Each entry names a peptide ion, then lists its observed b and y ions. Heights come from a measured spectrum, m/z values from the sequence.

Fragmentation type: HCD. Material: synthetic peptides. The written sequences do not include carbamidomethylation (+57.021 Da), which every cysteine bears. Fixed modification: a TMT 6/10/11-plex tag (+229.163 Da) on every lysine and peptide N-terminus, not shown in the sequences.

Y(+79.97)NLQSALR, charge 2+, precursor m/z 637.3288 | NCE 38
#1 175.1190(100) y1+
#2 288.2030(14) y2+
#3 359.2401(14) y3+
#4 446.2722(21) y4+
#5 473.1999(12) b1+
#6 574.3307(13) y5+
#7 587.2428(32) b2+
#8 687.4148(9) y6+
#9 700.3268(25) b3+
#10 801.4577(11) y7+
#11 828.3854(22) b4+
#12 915.4175(10) b5+
#13 986.4546(13) b6+
#14 1099.5387(16) b7+

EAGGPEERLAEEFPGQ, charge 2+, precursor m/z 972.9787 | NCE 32
#1 147.0764(19) y1+
#2 204.0979(19) y2+
#3 301.1506(99) y3+
#4 359.2128(45) b1+
#5 430.2499(22) b2+
#6 448.2191(20) y4+
#7 487.2714(15) b3+
#8 528.2696(11) b8++
#9 544.2928(17) b4+
#10 584.8116(4) b9++
#11 620.3302(8) b10++
#12 641.3456(1) b5+
#13 684.8515(36) b11++
#14 749.3727(100) b12++
#15 770.3882(26) b6+
#16 822.9070(95) b13++
#17 871.4333(28) b14++
#18 899.4308(15) b7+
#19 899.9441(40) b15++
#20 1046.5265(12) y9+
#21 1055.5319(2) b8+
#22 1168.6160(2) b9+
#23 1175.5691(18) y10+
#24 1239.6531(3) b10+
#25 1368.6957(6) b11+
#26 1401.6644(9) y12+
#27 1458.6859(8) y13+
#28 1497.7383(18) b12+
#29 1515.7074(15) y14+
#30 1586.7445(21) y15+
#31 1644.8066(22) b13+
#32 1798.8809(1) b15+

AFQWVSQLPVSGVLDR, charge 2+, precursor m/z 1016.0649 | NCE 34
#1 175.1190(100) y1+
#2 301.2073(71) b1+
#3 448.2757(57) b2+
#4 576.3343(100) b3+
#5 646.3519(14) y6+
#6 762.4136(86) b4+
#7 842.4730(100) y8+
#8 861.4821(71) b5+
#9 948.5141(29) b6+
#10 955.5571(29) y9+
#11 1076.5726(43) b7+
#12 1083.6157(14) y10+
#13 1170.6477(86) y11+
#14 1189.6567(71) b8+
#15 1269.7162(43) y12+
#16 1455.7954(43) y13+
#17 1583.8540(14) y14+

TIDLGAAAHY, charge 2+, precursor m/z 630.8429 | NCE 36
#1 319.1401(51) y2+
#2 331.2179(10) b1+
#3 390.1772(7) y3+
#4 444.3019(8) b2+
#5 461.2143(3) y4+
#6 532.2514(1) y5+
#7 540.3060(4) b9++
#8 559.3289(52) b3+
#9 589.2729(2) y6+
#10 672.4130(17) b4+
#11 702.3569(4) y7+
#12 729.4344(61) b5+
#13 800.4716(85) b6+
#14 871.5087(100) b7+
#15 942.5458(73) b8+

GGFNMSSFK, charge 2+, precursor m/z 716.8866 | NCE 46
#1 287.1917(35) b1+
#2 344.2131(47) b2+
#3 376.2757(31) y1+
#4 491.2816(39) b3+
#5 523.3442(16) y2+
#6 605.3245(100) b4+
#7 610.3762(12) y3+
#8 697.4082(13) y4+
#9 736.3650(19) b5+
#10 823.3970(15) b6+
#11 828.4487(4) y5+
#12 910.4290(4) b7+

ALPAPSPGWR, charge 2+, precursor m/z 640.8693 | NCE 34
#1 175.1190(23) y1+
#2 301.2073(93) b1+
#3 350.1823(2) y6++
#4 361.1983(1) y2+
#5 414.2914(100) b2+
#6 434.2272(1) y8++
#7 490.7693(1) y9++
#8 511.3441(4) b3+
#9 515.2725(9) y4+
#10 582.3813(25) b4+
#11 602.3045(1) y5+
#12 699.3573(13) y6+
#13 766.4661(17) b6+
#14 770.3944(4) y7+
#15 867.4471(71) y8+
#16 920.5403(5) b8+
#17 980.5312(14) y9+
#18 1106.6196(3) b9+